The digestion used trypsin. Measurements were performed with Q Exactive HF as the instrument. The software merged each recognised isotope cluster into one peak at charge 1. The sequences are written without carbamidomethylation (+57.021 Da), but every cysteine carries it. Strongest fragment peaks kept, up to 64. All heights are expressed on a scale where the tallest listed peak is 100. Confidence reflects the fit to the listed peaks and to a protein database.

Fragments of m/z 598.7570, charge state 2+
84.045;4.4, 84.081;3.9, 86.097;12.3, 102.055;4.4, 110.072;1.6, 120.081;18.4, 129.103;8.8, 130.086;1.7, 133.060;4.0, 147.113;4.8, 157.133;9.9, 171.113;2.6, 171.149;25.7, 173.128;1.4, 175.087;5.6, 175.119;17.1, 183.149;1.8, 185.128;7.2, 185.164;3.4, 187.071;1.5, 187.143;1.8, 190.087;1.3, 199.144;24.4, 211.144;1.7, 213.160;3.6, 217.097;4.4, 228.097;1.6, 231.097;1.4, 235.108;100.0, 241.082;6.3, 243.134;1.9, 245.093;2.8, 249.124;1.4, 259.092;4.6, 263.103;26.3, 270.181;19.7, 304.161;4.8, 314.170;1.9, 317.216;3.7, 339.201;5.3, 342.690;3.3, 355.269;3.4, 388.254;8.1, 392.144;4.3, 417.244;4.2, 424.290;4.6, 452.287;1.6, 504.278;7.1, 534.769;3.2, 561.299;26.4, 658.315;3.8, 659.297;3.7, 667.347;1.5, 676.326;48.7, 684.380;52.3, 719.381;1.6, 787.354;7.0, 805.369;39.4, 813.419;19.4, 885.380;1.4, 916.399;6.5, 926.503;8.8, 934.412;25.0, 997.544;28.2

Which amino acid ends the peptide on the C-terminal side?
R, arginine.

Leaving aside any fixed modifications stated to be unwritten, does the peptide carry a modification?
Yes, the following: deamidation on N5.

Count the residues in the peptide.
A total of 10 residues.

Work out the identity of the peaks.
m/z 84.045: imm. E-H2O
m/z 86.097: imm. L/I
m/z 102.055: imm. E
m/z 120.081: imm. F
m/z 175.119: y1
m/z 231.097: internal EE-CO
m/z 235.108: a2
m/z 241.082: internal EE-H2O
m/z 243.134: internal LE
m/z 245.093: b2-H2O
m/z 259.092: internal EE
m/z 263.103: b2
m/z 304.161: y2
m/z 392.144: b3
m/z 417.244: y3
m/z 504.278: y4
m/z 561.299: y5
m/z 658.315: y6-H2O
m/z 659.297: y6-NH3
m/z 676.326: y6
m/z 787.354: y7-H2O
m/z 805.369: y7
m/z 916.399: y8-H2O
m/z 934.412: y8

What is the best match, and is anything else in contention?
DFEEN[+0.9840]GSLER (confidence 0.99)